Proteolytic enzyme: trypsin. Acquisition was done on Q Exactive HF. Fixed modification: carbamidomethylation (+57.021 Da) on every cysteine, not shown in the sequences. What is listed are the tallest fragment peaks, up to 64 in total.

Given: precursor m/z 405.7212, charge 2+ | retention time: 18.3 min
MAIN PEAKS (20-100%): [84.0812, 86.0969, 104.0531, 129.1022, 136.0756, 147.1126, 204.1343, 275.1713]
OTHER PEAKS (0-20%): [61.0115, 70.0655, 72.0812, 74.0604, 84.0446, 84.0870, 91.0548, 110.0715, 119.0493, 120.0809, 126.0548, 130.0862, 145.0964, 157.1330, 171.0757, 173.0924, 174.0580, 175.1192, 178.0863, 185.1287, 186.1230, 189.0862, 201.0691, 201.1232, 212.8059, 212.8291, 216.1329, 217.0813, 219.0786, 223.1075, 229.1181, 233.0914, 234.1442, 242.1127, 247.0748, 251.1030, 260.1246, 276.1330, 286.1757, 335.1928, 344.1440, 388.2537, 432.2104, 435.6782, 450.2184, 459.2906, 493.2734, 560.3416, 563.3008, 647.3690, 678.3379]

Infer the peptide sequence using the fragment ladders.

Neutral precursor mass: 809.428 Da, from m/z 405.7212 at charge 2+.

y series (read from the C-terminus; start 19.018, water plus a proton):
y1 147.1126: +128.0948 = K
y2 204.1343: +57.0217 = G
y3 275.1713: +71.0370 = A
y4 388.2537: +113.0824 = L/I
y5 459.2906: +71.0369 = A
y6 560.3416: +101.0510 = T
y7 647.3690: +87.0274 = S
Last y ion to MH+: 163.07 = Y

The assignment is YSTALAGK, and calculation gives its mass as 809.428 Da. Note that the steps do not separate L from I.

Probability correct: 99%
Peak assignments:
- 147.11: y1
- 204.13: y2
- 275.17: y3
- 388.25: y4
- 459.29: y5
- 560.34: y6
- 647.37: y7
- 251.10: b2
- 129.10: y1-18
- 130.09: y1-17
- 186.12: y2-18
- 233.09: b2-18
- 223.11: a2
- 242.11: internal STA-18
- 260.12: internal STA
- 286.18: internal TAL
- 74.06: imm T
- 84.08: imm K-17
- 86.10: imm L/I
- 136.08: imm Y